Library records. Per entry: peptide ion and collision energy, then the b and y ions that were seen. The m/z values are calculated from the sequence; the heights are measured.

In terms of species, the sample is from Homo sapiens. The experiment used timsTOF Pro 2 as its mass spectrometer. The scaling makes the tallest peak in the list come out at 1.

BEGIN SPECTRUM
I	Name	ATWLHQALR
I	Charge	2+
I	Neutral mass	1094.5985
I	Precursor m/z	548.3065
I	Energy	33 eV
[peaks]
288.203 0.08 = y2 / 359.171 0.10 = b3 / 359.240 0.10 = y3 / 472.255 0.08 = b4 / 487.299 0.24 = y4 /
609.314 0.09 = b5 / 624.358 1.00 = y5 / 737.373 0.07 = b6 / 737.442 0.44 = y6 / 808.410 0.08 = b7 /
921.494 0.08 = b8 / 923.521 0.17 = y7 / 1024.569 0.06 = y8
END SPECTRUM

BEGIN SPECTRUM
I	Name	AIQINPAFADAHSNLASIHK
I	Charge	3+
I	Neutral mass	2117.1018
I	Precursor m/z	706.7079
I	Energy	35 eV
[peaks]
284.172 0.28 = y2 / 313.187 0.55 = b3 / 397.256 0.29 = y3 / 426.271 0.23 = b4 / 484.288 0.35 = y4 /
539.294 0.26 = y10(2+) / 540.314 0.49 = b5 / 555.325 0.30 = y5 / 596.807 0.48 = y11(2+) / 632.326 0.38 = y12(2+) /
637.367 0.18 = b6 / 668.409 0.22 = y6 / 705.860 0.35 = y13(2+) / 741.378 0.95 = y14(2+) / 782.452 0.13 = y7 /
789.905 1.00 = y15(2+) / 846.926 0.52 = y16(2+) / 855.472 0.21 = b8 / 861.434 0.26 = b17(2+) / 869.484 0.28 = y8 /
903.468 0.64 = y17(2+) / 967.498 0.52 = y18(2+) / 986.505 0.03 = b19(2+) / 1006.543 0.22 = y9 / 1041.536 0.19 = b10 /
1077.580 0.19 = y10 / 1112.573 0.26 = b11 / 1192.607 0.33 = y11 / 1263.644 0.15 = y12 / 1410.712 0.16 = y13 /
1692.845 0.10 = y16
END SPECTRUM

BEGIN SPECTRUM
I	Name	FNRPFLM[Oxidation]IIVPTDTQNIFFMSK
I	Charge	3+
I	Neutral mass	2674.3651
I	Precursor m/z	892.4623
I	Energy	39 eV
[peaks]
365.185 0.33 = y3 / 388.216 0.08 = b6(2+) / 418.220 0.16 = b3 / 461.734 0.14 = b7(2+) / 512.254 0.20 = y4 /
518.276 0.61 = b8(2+) / 574.818 0.73 = b9(2+) / 624.352 0.72 = b10(2+) / 659.322 0.17 = y5 / 662.341 0.07 = b5 /
666.319 0.28 = y11(2+) / 672.878 0.16 = b11(2+) / 714.845 1.00 = y12(2+) / 764.379 0.29 = y13(2+) / 772.406 0.08 = y6 /
775.425 0.14 = b6 / 831.440 0.15 = b14(2+) / 886.449 0.09 = y7 / 895.469 0.22 = b15(2+) / 922.460 0.18 = b7 /
950.981 0.13 = y16(2+) / 1009.032 0.15 = b17(2+) / 1014.508 0.08 = y8 / 1035.544 0.26 = b8 / 1081.057 0.02 = y18(2+) /
1115.555 0.12 = y9 / 1148.629 0.31 = b9 / 1221.621 0.08 = b20(2+) / 1230.582 0.04 = y10 / 1247.697 0.18 = b10 /
1331.630 0.12 = y11 / 1428.683 0.05 = y12 / 1527.751 0.09 = y13
END SPECTRUM

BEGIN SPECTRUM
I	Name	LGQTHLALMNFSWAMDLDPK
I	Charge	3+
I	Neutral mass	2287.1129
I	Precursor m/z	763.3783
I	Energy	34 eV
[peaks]
359.193 0.65 = y3 / 537.278 0.46 = b5 / 587.304 0.61 = y5 / 650.362 0.31 = b6 / 657.337 0.70 = b12(2+) /
718.344 0.28 = y6 / 721.399 1.00 = b7 / 789.381 0.30 = y7 / 834.483 0.23 = b8 / 965.524 0.46 = b9 /
975.460 0.77 = y8 / 1022.985 0.15 = b18(2+) / 1062.492 0.28 = y9 / 1079.567 0.17 = b10 / 1209.561 0.52 = y10 /
1226.635 0.32 = b11 / 1313.667 0.24 = b12
END SPECTRUM

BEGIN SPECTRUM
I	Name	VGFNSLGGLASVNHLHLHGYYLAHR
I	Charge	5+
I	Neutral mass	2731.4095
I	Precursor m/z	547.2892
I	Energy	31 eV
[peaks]
304.166 0.04 = b3 / 330.185 0.51 = y5(2+) / 383.215 0.37 = y3 / 418.208 0.36 = b4 / 440.227 0.44 = y7(2+) /
496.299 0.32 = y4 / 505.241 0.90 = b5 / 508.757 0.58 = y8(2+) / 565.299 0.46 = y9(2+) / 618.325 0.27 = b6 /
633.828 0.32 = y10(2+) / 659.362 0.54 = y5 / 675.346 0.22 = b7 / 677.349 0.21 = b14(2+) / 690.370 0.28 = y11(2+) /
732.367 0.28 = b8 / 758.900 1.00 = y12(2+) / 802.421 0.32 = b16(2+) / 815.921 0.89 = y13(2+) / 822.426 0.35 = y6 /
845.452 0.14 = b9 / 858.963 0.04 = b17(2+) / 865.455 0.56 = y14(2+) / 879.447 0.81 = y7 / 908.971 0.69 = y15(2+) /
916.489 0.21 = b10 / 944.490 0.53 = y16(2+) / 1001.032 0.27 = y17(2+) / 1016.506 0.41 = y8 / 1029.543 0.34 = y18(2+) /
1058.053 0.34 = y19(2+) / 1129.590 0.14 = y9 / 1266.649 0.27 = y10 / 1379.733 0.14 = y11
END SPECTRUM

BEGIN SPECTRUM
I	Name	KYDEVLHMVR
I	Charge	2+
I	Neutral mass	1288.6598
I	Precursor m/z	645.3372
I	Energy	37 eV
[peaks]
405.228 0.62 = y3 / 407.193 0.10 = b3 / 536.235 0.23 = b4 / 542.287 0.46 = y4 / 655.371 1.00 = y5 /
748.388 0.65 = b6 / 754.439 0.80 = y6 / 883.482 0.33 = y7 / 998.509 0.83 = y8 / 1161.572 0.50 = y9
END SPECTRUM

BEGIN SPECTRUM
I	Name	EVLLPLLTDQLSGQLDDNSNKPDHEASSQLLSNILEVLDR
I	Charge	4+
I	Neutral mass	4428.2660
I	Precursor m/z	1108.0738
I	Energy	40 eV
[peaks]
229.118 0.55 = b2 / 342.202 1.00 = b3 / 455.286 0.80 = b4 / 502.298 0.49 = y4 / 631.341 0.56 = y5 /
665.423 0.59 = b6 / 706.909 0.08 = y12(2+) / 744.425 0.45 = y6 / 1058.584 0.44 = y9 / 1171.668 0.51 = y10
END SPECTRUM

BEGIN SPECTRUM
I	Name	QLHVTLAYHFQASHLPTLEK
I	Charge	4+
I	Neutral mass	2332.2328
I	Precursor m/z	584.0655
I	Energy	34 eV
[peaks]
294.174 0.27 = y5(2+) / 350.716 0.18 = y6(2+) / 379.209 0.07 = b3 / 389.239 0.26 = y3 / 419.245 0.17 = y7(2+) /
478.277 0.27 = b4 / 490.287 0.25 = y4 / 498.280 0.18 = y9(2+) / 532.288 0.16 = b9(2+) / 562.309 0.14 = y10(2+) /
579.325 0.16 = b5 / 587.340 1.00 = y5 / 605.822 0.14 = b10(2+) / 669.851 0.20 = b11(2+) / 692.409 0.13 = b6 /
700.424 0.26 = y6 / 704.373 0.26 = y12(2+) / 705.370 0.13 = b12(2+) / 748.886 0.26 = b13(2+) / 763.446 0.21 = b7 /
785.904 0.15 = y13(2+) / 817.415 0.15 = b14(2+) / 821.423 0.32 = y14(2+) / 837.483 0.13 = y7 / 922.484 0.10 = b16(2+) /
924.515 0.06 = y8 / 926.509 0.14 = b8 / 928.489 0.12 = y16(2+) / 978.023 0.02 = y17(2+) / 995.552 0.14 = y9 /
1046.552 0.11 = y18(2+) / 1063.568 0.08 = b9 / 1123.611 0.06 = y10 / 1210.637 0.10 = b10 / 1338.695 0.15 = b11 /
1496.765 0.13 = b13
END SPECTRUM

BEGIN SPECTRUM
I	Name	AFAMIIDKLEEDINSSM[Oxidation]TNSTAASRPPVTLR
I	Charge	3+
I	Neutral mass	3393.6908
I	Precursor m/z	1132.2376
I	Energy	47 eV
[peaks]
290.150 0.83 = b3 / 534.274 0.56 = b5 / 628.359 0.79 = y12(2+) / 647.359 0.32 = b6 / 682.425 0.35 = y6 /
762.385 0.57 = b7 / 896.455 0.31 = y17(2+) / 1010.018 0.72 = y19(2+) / 1070.500 0.35 = b19(2+) / 1132.053 0.63 = y21(2+) /
1132.607 1.00 = b10 / 1196.574 0.68 = y22(2+) / 1374.677 0.41 = y25(2+)
END SPECTRUM